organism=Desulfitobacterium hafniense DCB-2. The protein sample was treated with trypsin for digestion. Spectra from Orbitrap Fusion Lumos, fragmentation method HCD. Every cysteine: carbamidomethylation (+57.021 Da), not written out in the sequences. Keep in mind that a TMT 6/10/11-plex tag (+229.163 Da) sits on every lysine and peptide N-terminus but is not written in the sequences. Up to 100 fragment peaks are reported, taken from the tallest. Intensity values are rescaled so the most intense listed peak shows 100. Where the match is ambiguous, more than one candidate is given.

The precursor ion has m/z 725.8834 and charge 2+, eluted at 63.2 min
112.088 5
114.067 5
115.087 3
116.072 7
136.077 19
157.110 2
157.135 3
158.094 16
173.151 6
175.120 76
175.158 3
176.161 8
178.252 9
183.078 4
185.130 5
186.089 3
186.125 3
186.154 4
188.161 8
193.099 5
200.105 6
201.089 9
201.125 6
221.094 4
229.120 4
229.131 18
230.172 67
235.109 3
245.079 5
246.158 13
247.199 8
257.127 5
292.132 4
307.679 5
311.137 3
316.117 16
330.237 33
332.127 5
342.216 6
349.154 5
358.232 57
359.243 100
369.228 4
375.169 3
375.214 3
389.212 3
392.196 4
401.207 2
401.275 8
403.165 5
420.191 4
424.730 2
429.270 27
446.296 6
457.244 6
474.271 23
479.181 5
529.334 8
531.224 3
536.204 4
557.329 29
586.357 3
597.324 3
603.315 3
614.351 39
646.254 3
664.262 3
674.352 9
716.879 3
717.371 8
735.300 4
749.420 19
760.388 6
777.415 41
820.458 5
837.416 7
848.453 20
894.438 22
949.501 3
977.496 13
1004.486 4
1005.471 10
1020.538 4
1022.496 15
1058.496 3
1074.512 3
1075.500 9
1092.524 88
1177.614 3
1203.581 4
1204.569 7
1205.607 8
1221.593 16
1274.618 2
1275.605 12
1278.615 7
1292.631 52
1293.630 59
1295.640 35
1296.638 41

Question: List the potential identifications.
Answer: QAQGYAEDIAR (confidence 0.99)

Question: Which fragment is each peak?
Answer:
  175.120 y1+ +R
  246.158 y2+ +A
  359.243 y3+ +I
  474.271 y4+ +D
  603.315 y5+ +E
  674.352 y6+ +A
  837.416 y7+ +Y
  894.438 y8+ +G
  1022.496 y9+ +Q
  358.232 b1+ +Q
  429.270 b2+ +A
  557.329 b3+ +Q
  614.351 b4+ +G
  777.415 b5+ +Y
  848.453 b6+ +A
  977.496 b7+ +E
  1092.524 b8+ +D
  1205.607 b9+ +I
  157.110 y1-H2O+
  158.094 y1-NH3+
  229.131 y2-NH3+
  342.216 y3-NH3+
  457.244 y4-NH3+
  1004.486 y9-H2O+
  1005.471 y9-NH3+
  597.324 b4-NH3+
  760.388 b5-NH3+
  1074.512 b8-H2O+
  1075.500 b8-NH3+
  330.237 a1+
  401.275 a2+
  529.334 a3+
  586.357 a4+
  749.420 a5+
  820.458 a6+
  949.501 a7+
  1177.614 a9+
  716.879 precursor-H2O++
  717.371 precursor-NH3++
  157.135 int. IA-CO
  183.078 int. AE-H2O
  185.130 int. IA
  186.089 int. QG
  193.099 int. GY-CO
  200.105 int. AQ
  201.089 int. AE
  201.125 int. DI-CO
  221.094 int. GY
  229.120 int. DI
  235.109 int. YA
  245.079 int. ED
  257.127 int. AQG
  292.132 int. GYA
  316.117 int. AED
  349.154 int. QGY
  420.191 int. AQGY
  479.181 int. YAED
  112.088 imm. R-NH3
  136.077 imm. Y
  230.172 intact tag

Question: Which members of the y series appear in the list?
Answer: y1, y2, y3, y4, y5, y6, y7, y8 and y9.

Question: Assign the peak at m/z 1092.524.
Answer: The ion b8+ accounts for m/z 1092.524: the first 8 residues (QAQGYAED), charge 1+.